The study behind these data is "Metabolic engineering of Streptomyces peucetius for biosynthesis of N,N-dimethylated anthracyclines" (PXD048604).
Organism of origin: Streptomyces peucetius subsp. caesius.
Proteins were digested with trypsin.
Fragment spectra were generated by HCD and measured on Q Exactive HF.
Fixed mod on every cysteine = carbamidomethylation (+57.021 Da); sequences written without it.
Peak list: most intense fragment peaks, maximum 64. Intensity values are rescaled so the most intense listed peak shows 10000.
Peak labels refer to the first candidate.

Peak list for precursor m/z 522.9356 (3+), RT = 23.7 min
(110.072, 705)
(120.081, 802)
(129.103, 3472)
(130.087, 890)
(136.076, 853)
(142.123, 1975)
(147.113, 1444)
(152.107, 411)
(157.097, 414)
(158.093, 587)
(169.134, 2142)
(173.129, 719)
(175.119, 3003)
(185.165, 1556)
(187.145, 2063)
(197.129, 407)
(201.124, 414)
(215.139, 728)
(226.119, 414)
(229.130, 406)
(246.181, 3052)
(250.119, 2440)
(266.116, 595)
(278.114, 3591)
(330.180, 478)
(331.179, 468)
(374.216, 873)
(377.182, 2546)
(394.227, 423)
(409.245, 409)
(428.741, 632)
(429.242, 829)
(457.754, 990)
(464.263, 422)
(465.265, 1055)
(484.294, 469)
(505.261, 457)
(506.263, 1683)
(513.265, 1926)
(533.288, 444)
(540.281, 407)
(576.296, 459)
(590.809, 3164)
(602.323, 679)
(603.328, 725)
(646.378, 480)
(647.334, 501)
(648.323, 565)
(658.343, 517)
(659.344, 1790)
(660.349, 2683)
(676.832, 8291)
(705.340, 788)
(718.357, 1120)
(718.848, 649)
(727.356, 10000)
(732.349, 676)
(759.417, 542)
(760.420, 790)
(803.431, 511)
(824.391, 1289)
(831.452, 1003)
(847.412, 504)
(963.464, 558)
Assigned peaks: y1 (175.119) | y3 (374.216) | y7 (824.391) | y9(2+) (540.281) | y10(2+) (590.809) | y11(2+) (648.323) | y12(2+) (676.832) | y13(2+) (727.356) | b2 (215.139) | y1-NH3 (158.093) | y2-NH3 (229.130) | y8-NH3 (963.464) | y13-H2O(2+) (718.357) | y13-NH3(2+) (718.848) | b2-H2O (197.129) | a2 (187.145) | int(TV-CO) (173.129) | int(TV) (201.124) | imm(Y) (136.076)
What it could be:
1. ITGDTVRGTYEQAR [0.99]
Calculated monoisotopic mass: 1565.7798 Da
Bond coverage: 8 of 13
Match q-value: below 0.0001